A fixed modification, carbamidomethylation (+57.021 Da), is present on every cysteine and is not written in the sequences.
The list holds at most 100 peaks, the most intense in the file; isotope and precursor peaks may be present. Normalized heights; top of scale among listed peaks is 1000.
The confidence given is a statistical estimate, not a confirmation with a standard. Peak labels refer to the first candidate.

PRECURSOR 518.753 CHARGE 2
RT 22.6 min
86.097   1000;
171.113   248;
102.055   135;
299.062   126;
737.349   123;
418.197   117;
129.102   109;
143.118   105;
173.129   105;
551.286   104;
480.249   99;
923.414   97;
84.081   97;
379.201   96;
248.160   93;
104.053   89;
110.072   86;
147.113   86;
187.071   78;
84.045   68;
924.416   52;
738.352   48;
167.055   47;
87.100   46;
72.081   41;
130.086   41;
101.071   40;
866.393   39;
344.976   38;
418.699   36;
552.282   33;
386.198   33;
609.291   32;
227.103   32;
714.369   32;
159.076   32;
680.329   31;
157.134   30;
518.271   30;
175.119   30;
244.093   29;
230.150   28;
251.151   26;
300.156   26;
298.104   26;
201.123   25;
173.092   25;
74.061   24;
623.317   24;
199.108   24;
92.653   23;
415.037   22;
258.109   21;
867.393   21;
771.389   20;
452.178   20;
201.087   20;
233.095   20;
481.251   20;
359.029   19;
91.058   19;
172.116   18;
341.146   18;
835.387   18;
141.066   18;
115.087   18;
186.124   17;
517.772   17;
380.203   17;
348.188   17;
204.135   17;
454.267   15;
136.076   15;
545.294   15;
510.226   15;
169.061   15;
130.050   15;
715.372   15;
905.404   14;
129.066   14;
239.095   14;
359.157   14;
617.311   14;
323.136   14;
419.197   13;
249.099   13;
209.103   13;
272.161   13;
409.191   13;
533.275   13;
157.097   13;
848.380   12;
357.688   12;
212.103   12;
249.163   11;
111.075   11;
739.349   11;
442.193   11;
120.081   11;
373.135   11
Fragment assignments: 147.11: y1; 248.16: y2; 379.20: y3; 480.25: y4; 551.29: y5; 680.33: y6; 737.35: y7; 866.39: y8; 923.41: y9; 171.11: b2; 300.16: b3; 129.10: y1-H2O; 130.09: y1-NH3; 230.15: y2-H2O; 533.28: y5-H2O; 848.38: y8-H2O; 905.40: y9-H2O; 143.12: a2; 272.16: a3; 159.08: int GE-CO; 169.06: int GE-H2O; 173.09: int AT; 187.07: int GE; 201.09: int EA; 233.10: int TM; 244.09: int GEG; 258.11: int GEA; 359.16: int GEAT; 373.14: int GEGE; 74.06: imm. T; 84.05: imm. E-H2O; 84.08: imm. K-NH3; 86.10: imm. L/I; 102.06: imm. E; 104.05: imm. M; 87.10: imm. L/I isotope; 172.12: b2 isotope; 249.16: y2 isotope; 380.20: y3 isotope; 481.25: y4 isotope; 738.35: y7 isotope; 739.35: y7 2nd isotope; 867.39: y8 isotope; 924.42: y9 isotope
Proposed sequence: LGEGEATMTK
Estimated confidence: 99%
Runners-up: none
Modifications: none
Chemical formula: C42H73N11O17S
Bonds covered: 9 of 9
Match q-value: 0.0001
Species: Sparus aurata
Precursor neutral mass: 1035.491 Da
Order not fixed by the main ion series: none

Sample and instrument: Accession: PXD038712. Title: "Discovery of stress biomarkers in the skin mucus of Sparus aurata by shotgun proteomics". Taxon: Sparus aurata. Recorded for this sample: material: skin mucus; treatment: hypoxia. The digesting enzyme was trypsin. Measurements were performed with Q Exactive as the instrument.